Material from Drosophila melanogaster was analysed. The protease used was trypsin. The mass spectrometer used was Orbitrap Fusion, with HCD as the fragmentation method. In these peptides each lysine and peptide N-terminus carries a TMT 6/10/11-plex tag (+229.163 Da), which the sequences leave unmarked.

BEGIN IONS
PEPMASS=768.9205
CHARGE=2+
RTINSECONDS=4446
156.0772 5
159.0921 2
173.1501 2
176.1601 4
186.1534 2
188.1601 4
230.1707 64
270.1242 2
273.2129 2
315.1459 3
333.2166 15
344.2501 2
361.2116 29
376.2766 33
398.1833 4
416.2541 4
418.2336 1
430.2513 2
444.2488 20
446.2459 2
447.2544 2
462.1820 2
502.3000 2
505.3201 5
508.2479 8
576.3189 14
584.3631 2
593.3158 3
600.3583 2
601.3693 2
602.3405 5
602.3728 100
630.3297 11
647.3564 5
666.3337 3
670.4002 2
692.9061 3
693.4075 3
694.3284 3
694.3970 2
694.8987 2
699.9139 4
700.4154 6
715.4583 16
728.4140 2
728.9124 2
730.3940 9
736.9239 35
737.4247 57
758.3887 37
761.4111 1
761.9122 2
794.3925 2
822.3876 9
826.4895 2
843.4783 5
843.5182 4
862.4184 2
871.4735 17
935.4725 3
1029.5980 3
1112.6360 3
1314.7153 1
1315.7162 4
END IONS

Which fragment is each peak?
y1+ +K (376.28), y2+ +E (505.32), y3+ +P (602.37), y4+ +I (715.46), y5+ +Q (843.52), y6+ +W (1029.60), b1+ +M (361.21), b2+ +M(ox) (508.25), b3+ +W (694.33), b4+ +Q (822.39), b5+ +I (935.47), y3-H2O+ (584.36), y5-NH3+ (826.49), y7-CH4SO+ (1112.64), b2-CH4SO+ (444.25), b3-CH4SO+ (630.33), b4-CH4SO+ (758.39), b5-CH4SO+ (871.47), a1+ (333.22), a3+ (666.33), a4+ (794.39), parent-CH4SO++ (736.92), internal M(ox)WQ (462.18), imm(W) (159.09), cleaved tag (230.17), parent-CH4SO++ 13C (737.42)

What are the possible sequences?
  MM(ox)WQIPEK, 98%

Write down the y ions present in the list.
y1, y2, y3, y4, y5 and y6.